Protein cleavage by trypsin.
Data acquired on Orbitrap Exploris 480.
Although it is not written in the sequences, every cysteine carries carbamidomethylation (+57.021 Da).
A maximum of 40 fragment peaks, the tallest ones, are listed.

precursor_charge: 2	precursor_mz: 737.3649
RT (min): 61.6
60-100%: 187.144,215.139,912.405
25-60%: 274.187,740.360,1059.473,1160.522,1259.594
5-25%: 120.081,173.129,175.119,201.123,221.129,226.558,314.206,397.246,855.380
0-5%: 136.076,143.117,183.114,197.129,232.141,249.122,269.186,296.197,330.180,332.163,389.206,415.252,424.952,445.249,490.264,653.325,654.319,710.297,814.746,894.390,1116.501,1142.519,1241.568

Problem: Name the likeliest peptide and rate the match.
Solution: TIVTFGDSYTDVR
Chance of being right: 99%

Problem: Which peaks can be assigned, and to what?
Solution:
- a2, 187.14
- b2, 215.14
- y8, 912.41
- y10, 1160.52
- y2, 274.19
- y9, 1059.47
- y11, 1259.59
- y6, 740.36
- VT internal, 201.12
- immonium F, 120.08
- b3, 314.21
- y1, 175.12
- y7, 855.38
- TF-CO internal, 221.13
- b4-H2O, 397.25
- VT-CO internal, 173.13
- b4, 415.25
- y8-H2O, 894.39
- y10-H2O, 1142.52
- TF internal, 249.12
- y5, 653.33
- y4, 490.26
- b3-H2O, 296.20
- y11-H2O, 1241.57
- b2-H2O, 197.13
- immonium Y, 136.08
- VT-H2O internal, 183.11

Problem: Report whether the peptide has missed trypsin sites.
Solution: Missed cleavages: none.

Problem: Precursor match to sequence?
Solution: The calculated m/z comes out at 737.3646, for an error of +0.4 ppm.

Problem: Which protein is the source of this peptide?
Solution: Carbohydrate esterase family 16 protein (DAEQUDRAFT_729927, A0A165NC32, Daedalea quercina), residues 32 to 44 (not unique: other genes encoding it, 1).

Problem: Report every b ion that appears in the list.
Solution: b2, b3 and b4.